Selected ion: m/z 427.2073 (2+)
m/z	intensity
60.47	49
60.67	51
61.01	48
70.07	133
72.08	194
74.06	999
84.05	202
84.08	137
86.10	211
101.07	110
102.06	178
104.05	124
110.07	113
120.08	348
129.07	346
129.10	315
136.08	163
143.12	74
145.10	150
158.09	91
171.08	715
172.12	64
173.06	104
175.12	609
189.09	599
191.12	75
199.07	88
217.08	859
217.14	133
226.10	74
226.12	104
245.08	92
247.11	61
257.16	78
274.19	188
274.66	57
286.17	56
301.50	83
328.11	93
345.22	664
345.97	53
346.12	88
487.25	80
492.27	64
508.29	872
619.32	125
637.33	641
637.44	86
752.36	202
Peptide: TDEYAVR (0.99)
Modified residues: none
Molecular formula: C36H56N10O14
Monoisotopic mass: 852.3977 Da
Precursor error: +2.7 ppm
Bonds covered: 6 of 6
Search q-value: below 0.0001
Measured neutral mass: 852.400 Da
Fragment assignments:
| m/z | ion |
|---|---|
| 72.08 | imm V |
| 74.06 | a1 |
| 84.05 | imm E-H2O |
| 102.06 | imm E |
| 136.08 | imm Y |
| 158.09 | y1-NH3 |
| 175.12 | y1 |
| 189.09 | a2 |
| 199.07 | b2-H2O |
| 217.08 | b2 |
| 245.08 | DE internal |
| 257.16 | y2-NH3 |
| 274.19 | y2 |
| 328.11 | b3-H2O |
| 345.22 | y3 |
| 346.12 | b3 |
| 508.29 | y4 |
| 619.32 | y5-H2O |
| 637.33 | y5 |
| 752.36 | y6 |

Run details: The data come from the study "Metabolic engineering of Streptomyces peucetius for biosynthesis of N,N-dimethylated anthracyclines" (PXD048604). The sample was sourced from Streptomyces peucetius subsp. caesius. Cleaved with trypsin. Mass spectrometer: Q Exactive HF. Fragmentation method: HCD.